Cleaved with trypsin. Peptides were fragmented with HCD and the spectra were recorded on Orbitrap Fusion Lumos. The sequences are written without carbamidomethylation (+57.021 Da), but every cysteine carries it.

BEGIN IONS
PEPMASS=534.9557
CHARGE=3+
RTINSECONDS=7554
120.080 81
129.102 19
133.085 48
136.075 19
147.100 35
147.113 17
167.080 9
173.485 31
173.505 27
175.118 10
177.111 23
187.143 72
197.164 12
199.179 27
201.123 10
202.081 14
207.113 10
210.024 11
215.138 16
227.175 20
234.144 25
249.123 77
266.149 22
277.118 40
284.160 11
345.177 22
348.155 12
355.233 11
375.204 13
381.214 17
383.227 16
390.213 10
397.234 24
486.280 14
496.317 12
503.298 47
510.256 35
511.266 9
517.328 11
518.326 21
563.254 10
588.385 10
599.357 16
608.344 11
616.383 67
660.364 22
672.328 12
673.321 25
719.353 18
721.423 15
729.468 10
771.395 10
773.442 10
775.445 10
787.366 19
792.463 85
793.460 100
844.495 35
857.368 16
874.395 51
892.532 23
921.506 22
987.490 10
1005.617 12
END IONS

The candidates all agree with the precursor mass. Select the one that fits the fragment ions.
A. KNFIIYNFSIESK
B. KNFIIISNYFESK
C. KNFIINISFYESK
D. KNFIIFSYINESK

Choice B (KNFIIISNYFESK).

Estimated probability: 0.99
Peak annotations: F immonium (120.08), b(5) (616.38), y(7) (874.40), b(4) (503.30), y(4) (510.26), y(5) (673.32), y(2) (234.14), y(3)-H2O (345.18), y(1)-H2O (129.10), Y immonium (136.08), y(6) (787.37), y(1) (147.11), b(5)-NH3 (599.36), y(7)-NH3 (857.37), int NFI (375.20), b(3) (390.21), y(8) (987.49), b(6) (729.47), a(5) (588.39)